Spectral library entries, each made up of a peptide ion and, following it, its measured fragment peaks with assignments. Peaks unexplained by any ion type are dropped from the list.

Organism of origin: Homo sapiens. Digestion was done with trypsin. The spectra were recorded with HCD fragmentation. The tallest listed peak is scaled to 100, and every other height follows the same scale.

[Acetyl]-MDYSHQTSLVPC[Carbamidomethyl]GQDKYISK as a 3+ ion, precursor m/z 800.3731
104.053	5	imm(M)
110.072	13	imm(H)
129.102	14	y1-H2O
130.086	9	y1-NH3
136.076	15	imm(Y)
146.063	6	a1
147.113	13	y1
174.059	12	b1
216.134	4	y2-H2O
230.096	9	int. PC[Carbamidomethyl]-CO
234.145	26	y2
258.091	10	int. PC[Carbamidomethyl]
289.084	5	b2
347.228	4	y3
487.688	13	b8-H2O 2+
549.765	6	y9 2+
558.198	10	int. PC[Carbamidomethyl]GQD
589.786	5	y10-NH3 2+
598.292	98	y10 2+
638.381	14	y5
647.823	6	y11 2+
676.236	6	b5
686.290	13	int. PC[Carbamidomethyl]GQDK
753.409	7	y6
804.296	19	b6
905.337	11	b7
938.493	19	y8
974.361	30	b8-H2O
992.375	34	b8
1077.468	6	a9
1087.448	46	b9-H2O
1098.525	12	y9
1105.461	41	b9
1176.540	4	a10
1177.564	6	y10-H2O
1178.564	7	y10-H2O isotope
1195.578	100	y10
1204.531	37	b10
Chance of being right: 0.99

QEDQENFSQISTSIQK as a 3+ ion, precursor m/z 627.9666
120.081	62	imm(F)
129.102	7	y1-H2O
147.112	5	y1
171.077	4	int. ST-H2O
189.087	5	int. ST
216.097	9	int. SQ
240.099	4	b2-H2O
241.081	9	b2-NH3
244.094	5	int. DQ
257.160	9	y2-H2O
258.108	17	b2
258.145	25	y2-NH3
275.174	9	y2
355.125	7	b3-H2O
373.137	16	b3
475.288	19	y4
483.181	7	b4-H2O
484.163	6	b4-NH3
576.336	20	y5
613.213	8	b5-NH3
630.245	8	b5
663.366	100	y6
726.272	18	b6-H2O
727.260	17	b6-NH3
744.283	32	b6
776.452	48	y7
874.327	9	b7-NH3
887.489	9	y8-NH3
904.511	20	y8
991.550	17	y9
Chance of being right: 0.99

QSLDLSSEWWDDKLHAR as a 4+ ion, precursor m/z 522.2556
110.072	4	imm(H)
159.092	100	imm(W)
173.129	7	int. SL-CO
175.119	19	y1
183.113	4	int. SL-H2O
199.072	7	b2-NH3
201.124	29	int. SL
217.082	4	int. SE
229.119	12	int. LD
246.156	21	y2
311.172	9	b3-H2O
312.700	14	y5 2+
316.150	9	int. SLD
366.188	4	y3-NH3
370.213	28	y6 2+
383.215	39	y3
409.541	4	y9 3+
426.198	54	b4-H2O
427.181	23	b4-NH3
427.727	34	y7 2+
444.207	13	b4
496.299	40	y4
512.256	27	y8-NH3 2+
539.282	14	b5-H2O
540.268	9	b5-NH3
605.290	18	y9-NH3 2+
613.807	59	y9 2+
624.394	28	y5
626.314	7	b6-H2O
669.327	28	y10-H2O 2+
678.331	17	y10 2+
721.843	29	y11 2+
739.428	23	y6
756.361	5	y12-H2O 2+
765.360	31	y12 2+
854.448	51	y7
1040.523	28	y8
Chance of being right: 0.99

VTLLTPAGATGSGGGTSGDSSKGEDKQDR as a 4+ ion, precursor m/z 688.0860
141.102	14	int. PA-CO
169.097	16	int. PA
173.128	36	a2
175.119	31	y1
183.113	21	b2-H2O
187.144	14	int. TL-CO
199.107	7	int. TP
199.181	14	int. LL-CO
201.123	38	b2
215.139	22	int. TL
226.119	13	int. PAG
227.175	16	int. LL
296.197	66	b3-H2O
297.157	16	int. PAGA
314.208	18	b3
328.223	18	int. TLL
398.202	13	int. PAGAT
399.296	10	a4
427.293	12	b4
510.330	13	b5-H2O
528.340	13	b5
546.299	21	y4
575.278	16	y10 2+
661.310	18	y12 2+
704.820	21	y13 2+
741.335	100	y24 3+
755.344	12	y14 2+
775.019	42	y25 3+
783.855	17	y15 2+
812.365	29	y16 2+
831.868	7	y17-H2O 2+
840.876	51	y17 2+
847.391	17	y7
884.390	29	y18 2+
903.903	10	y19-H2O 2+
912.903	50	y19 2+
963.424	30	y20 2+
1018.446	9	y22-H2O 2+
1027.455	23	y22 2+
1062.970	13	y23 2+
1102.492	8	y24-H2O 2+
1111.495	17	y24 2+
1149.557	9	y10
Chance of being right: 0.99